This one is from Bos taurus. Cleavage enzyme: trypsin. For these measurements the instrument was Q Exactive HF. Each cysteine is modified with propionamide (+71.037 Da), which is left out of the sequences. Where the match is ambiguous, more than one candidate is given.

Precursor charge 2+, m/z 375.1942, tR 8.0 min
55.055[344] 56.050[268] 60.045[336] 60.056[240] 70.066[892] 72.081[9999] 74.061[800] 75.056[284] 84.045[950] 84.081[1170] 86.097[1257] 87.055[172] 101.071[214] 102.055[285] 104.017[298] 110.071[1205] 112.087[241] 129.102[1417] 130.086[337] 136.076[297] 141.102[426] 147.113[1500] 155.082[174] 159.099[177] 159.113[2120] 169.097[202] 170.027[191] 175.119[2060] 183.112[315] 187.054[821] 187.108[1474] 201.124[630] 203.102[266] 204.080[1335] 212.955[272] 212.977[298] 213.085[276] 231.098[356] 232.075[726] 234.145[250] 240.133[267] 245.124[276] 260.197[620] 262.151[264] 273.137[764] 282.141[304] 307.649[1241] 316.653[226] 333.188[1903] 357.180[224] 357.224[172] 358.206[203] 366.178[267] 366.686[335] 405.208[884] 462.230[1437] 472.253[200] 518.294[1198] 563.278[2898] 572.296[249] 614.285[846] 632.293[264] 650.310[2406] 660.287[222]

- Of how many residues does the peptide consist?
  The peptide has 7 residues.

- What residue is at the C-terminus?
  Arginine, symbol R.

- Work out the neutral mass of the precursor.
  From (m/z − 1.00728) × 2 we get 748.374 Da.

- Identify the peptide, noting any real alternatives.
  VSTEASR
Conf.: 99%
Could also be: -

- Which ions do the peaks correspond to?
  175.119 is y1; 262.151 is y2; 333.188 is y3; 462.230 is y4; 563.278 is y5; 282.141 is y5^2+; 650.310 is y6; 187.108 is b2; 245.124 is y2-NH3; 273.137 is y5-H2O^2+; 632.293 is y6-H2O; 316.653 is y6-H2O^2+; 169.097 is b2-H2O; 159.113 is a2; 203.102 is int(TE-CO); 213.085 is int(TE-H2O); 231.098 is int(TE); 60.045 is immonium S; 72.081 is immonium V; 74.061 is immonium T; 84.045 is immonium E-H2O; 102.055 is immonium E; 112.087 is immonium R-NH3